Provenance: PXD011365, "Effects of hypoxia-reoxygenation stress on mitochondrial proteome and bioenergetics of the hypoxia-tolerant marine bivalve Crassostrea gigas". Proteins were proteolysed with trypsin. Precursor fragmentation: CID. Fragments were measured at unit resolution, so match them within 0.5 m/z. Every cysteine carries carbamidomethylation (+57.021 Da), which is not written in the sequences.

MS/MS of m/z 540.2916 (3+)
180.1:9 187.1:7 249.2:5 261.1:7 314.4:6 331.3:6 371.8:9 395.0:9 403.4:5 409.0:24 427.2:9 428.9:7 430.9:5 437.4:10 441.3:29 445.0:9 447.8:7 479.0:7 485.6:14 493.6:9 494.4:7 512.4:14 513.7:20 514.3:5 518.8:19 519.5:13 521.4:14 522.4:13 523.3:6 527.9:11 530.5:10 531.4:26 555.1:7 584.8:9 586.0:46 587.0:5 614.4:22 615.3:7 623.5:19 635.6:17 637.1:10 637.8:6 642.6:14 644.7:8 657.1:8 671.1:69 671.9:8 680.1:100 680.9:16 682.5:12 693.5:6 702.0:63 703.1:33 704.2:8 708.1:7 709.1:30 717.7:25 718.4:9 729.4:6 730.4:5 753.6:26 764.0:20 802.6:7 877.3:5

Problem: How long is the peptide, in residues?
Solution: Peptide length = 14 residues.

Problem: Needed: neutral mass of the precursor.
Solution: 1617.853 Da, the result of (m/z minus 1.00728) times 3.

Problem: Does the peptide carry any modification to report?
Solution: Yes. Mods: oxidation on M2.

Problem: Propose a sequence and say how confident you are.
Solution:
- IM(ox)LFNLEKPADGVR [99%]

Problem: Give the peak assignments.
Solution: 261.1 is b2; 331.3 is y3; 371.8 is y7++; 521.4 is b4; 614.4 is y6; 615.3 is y6 iso1; 623.5 is y11++; 671.1 is y12-H2O++; 680.1 is y12++; 753.6 is y13++

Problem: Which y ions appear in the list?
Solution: y3, y6, y7, y11, y12 and y13.